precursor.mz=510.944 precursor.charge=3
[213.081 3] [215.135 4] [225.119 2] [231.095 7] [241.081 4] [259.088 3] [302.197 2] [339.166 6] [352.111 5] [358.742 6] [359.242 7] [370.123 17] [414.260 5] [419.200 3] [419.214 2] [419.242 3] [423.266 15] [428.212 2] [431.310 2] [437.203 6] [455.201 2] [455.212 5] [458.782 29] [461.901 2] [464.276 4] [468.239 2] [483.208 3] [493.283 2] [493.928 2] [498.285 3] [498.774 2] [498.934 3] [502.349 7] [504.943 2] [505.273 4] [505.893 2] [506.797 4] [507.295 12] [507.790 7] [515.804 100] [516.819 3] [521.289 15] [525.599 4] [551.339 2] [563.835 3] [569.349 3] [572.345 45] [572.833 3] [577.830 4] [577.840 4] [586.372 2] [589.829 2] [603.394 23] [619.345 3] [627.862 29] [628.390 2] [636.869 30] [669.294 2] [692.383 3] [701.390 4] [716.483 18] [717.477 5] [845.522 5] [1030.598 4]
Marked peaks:
431.31: y3
502.35: y4
603.39: y5
302.20: y5++
716.48: y6
358.74: y6++
845.52: y7
423.27: y7++
458.78: y8++
1030.60: y9
515.80: y9++
572.35: y10++
636.87: y11++
701.39: y12++
259.09: b2
586.37: y5-NH3
414.26: y7-H2O++
506.80: y9-H2O++
507.30: y9-NH3++
563.84: y10-NH3++
627.86: y11-H2O++
692.38: y12-H2O++
241.08: b2-H2O
370.12: b3-H2O
483.21: b4-H2O
231.10: a2
504.94: p-H2O+++
505.27: p-NH3+++
428.21: internal EINA
First choice: EEEINAELTAKKR [near certain, 99%]
PTMs: none
Formula: C64H111N19O24
Theoretical neutral mass: 1529.8049 Da
Bonds covered: 10 of 12
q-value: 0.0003
Residues the ladder does not order: K11-R13

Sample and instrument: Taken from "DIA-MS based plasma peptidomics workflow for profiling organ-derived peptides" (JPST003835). The sample was sourced from Mus musculus. The sample: material: muscle; extract: endogenous peptide extract. No enzymatic digestion preceded the measurement of these peptides. Data were collected on timsTOF HT.